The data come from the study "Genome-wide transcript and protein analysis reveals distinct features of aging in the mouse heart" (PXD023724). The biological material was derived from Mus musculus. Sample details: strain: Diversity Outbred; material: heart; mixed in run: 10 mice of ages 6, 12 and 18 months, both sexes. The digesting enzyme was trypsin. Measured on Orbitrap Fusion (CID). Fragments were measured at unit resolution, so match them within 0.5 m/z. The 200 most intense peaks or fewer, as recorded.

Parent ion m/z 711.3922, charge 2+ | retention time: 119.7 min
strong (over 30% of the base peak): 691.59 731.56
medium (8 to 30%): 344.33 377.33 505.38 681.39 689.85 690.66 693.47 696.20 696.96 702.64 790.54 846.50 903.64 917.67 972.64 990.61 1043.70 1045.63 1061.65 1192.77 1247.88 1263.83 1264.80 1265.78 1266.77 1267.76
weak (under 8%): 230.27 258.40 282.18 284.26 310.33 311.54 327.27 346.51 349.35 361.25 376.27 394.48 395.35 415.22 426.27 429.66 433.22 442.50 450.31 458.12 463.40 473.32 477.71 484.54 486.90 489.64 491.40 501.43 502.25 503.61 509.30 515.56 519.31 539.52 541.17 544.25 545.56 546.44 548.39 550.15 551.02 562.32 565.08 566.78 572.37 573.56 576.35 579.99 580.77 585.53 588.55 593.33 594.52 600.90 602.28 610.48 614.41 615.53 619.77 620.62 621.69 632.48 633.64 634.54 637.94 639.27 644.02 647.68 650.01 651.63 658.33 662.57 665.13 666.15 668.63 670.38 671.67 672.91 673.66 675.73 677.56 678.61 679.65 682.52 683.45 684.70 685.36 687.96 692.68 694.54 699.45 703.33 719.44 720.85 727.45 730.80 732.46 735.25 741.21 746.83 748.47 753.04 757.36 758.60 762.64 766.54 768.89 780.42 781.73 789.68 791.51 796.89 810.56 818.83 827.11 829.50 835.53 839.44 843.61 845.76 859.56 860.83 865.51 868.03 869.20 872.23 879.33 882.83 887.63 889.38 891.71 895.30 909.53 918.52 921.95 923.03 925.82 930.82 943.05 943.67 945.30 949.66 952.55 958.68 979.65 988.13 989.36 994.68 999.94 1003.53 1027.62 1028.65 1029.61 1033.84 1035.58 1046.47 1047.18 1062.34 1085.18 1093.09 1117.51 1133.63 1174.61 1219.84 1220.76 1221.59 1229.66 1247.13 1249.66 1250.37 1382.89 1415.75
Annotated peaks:
y2: 361.25
y4: 519.31
y5: 632.48
y6: 731.56
y7: 846.50
y8: 917.67
y9: 1045.63
b1: 377.33
b2: 505.38
b3: 576.35
b4: 691.59
b5: 790.54
b6: 903.64
b7: 990.61
b8: 1061.65
b9: 1247.88
y2-17: 344.33
y5-18: 614.41
y7-17: 829.50
y9-18: 1027.62
b7-18: 972.64
b8-18: 1043.70
a1: 349.35
a3: 548.39
parent-18^2: 702.64
y5 isotope: 633.64
b4 isotope: 692.68
y6 isotope: 732.46
b5 isotope: 791.51
y8 isotope: 918.52
y9 isotope: 1046.47
Suggested sequence: (+229.16)-FQADVLSAWR (very strong)
Modified residues: a TMT 6/10/11-plex tag on the N-terminus
Formula: C63[13C]4H101N16[15N]O17
Calculated mass: 1420.7666 Da
Share of listed intensity explained: 47%
From protein: Plasmalemma vesicle-associated protein (Plvap, Q91VC4)
Location: 232-241
Species: Mus musculus
Measured neutral mass: 1420.770 Da
Residues the ladder does not order: none